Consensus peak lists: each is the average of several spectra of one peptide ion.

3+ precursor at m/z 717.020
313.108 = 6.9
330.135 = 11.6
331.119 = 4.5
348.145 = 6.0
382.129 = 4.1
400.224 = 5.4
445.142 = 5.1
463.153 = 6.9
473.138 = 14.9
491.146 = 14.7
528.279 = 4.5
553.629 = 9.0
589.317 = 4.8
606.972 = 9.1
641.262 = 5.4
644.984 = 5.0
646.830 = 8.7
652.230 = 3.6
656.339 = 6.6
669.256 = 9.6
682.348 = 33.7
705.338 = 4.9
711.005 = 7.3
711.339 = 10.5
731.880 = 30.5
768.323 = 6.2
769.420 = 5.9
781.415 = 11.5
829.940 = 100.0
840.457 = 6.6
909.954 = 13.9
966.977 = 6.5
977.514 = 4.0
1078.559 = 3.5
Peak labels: 400.224: y4, 528.279: y5 +Q, 656.339: y6 +Q, 769.420: y7 +L, 840.457: y8 +A, 977.514: y9 +H, 1078.559: y10 +T, 589.317: y11(2+) +V, 646.830: y12(2+) +D, 682.348: y13(2+) +A, 731.880: y14(2+) +V, 781.415: y15(2+) +V, 829.940: y16(2+) +P, 909.954: y17(2+) +C[Carbamidomethyl], 606.972: y17(3+), 966.977: y18(2+) +N, 644.984: y18(3+), 331.119: b3 +ESN, 491.146: b4 +C[Carbamidomethyl], 313.108: b3-H2O, 473.138: b4-H2O, 669.256: b6-H2O, 768.323: b7-H2O, 463.153: a4, 711.005: prec-H2O(3+), 711.339: prec-NH3(3+)
ID: ESNC[Carbamidomethyl]PVVADVTHALQQPAGR, 99%
PTMs: carbamidomethylation on C4; Theoretical neutral mass: 2148.0382 Da; Explained intensity: 87%; Cleavages seen: 15 of 19; Residues whose order the peaks leave open: E1-S2, P17-R20

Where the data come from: The sample under study is from Zea mays. The technique used to fragment the peptides was CID.